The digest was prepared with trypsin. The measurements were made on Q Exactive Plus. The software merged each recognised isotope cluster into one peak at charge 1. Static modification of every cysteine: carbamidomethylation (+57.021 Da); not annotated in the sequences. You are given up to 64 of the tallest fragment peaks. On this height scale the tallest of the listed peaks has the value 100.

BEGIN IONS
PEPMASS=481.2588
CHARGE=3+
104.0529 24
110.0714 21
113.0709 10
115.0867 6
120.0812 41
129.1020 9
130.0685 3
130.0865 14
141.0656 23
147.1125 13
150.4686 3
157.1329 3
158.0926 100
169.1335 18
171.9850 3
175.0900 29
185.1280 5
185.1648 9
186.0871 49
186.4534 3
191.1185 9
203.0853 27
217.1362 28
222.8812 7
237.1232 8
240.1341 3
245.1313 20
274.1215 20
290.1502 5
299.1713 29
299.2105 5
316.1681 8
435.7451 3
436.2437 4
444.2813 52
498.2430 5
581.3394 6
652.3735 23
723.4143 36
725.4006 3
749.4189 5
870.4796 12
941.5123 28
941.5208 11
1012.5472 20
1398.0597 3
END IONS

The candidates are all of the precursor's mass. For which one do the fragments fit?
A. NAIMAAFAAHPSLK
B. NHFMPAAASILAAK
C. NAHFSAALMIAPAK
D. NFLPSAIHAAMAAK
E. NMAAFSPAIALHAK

Choice A, NAIMAAFAAHPSLK. A count of matched b and y ions gives 11 for A, 1 for B, 2 for C, 1 for D and 1 for E.

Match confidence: 99%
Explained peaks:
a2	158.09
y4	444.28
b2	186.09
Imm-F	120.08
y7	723.41
MA-CO internal	175.09
b3	299.17
IM-CO internal	217.14
MA internal	203.09
Imm-M	104.05
y6	652.37
Imm-H	110.07
MAA internal	274.12
IM internal	245.13
y10	1012.55
y1-NH3	130.09
y1	147.11
y8	870.48
y9	941.52
y1-H2O	129.10
AIM internal	316.17
y5	581.34
AI internal	185.13
AAF internal	290.15
AI-CO internal	157.13
y8++	435.75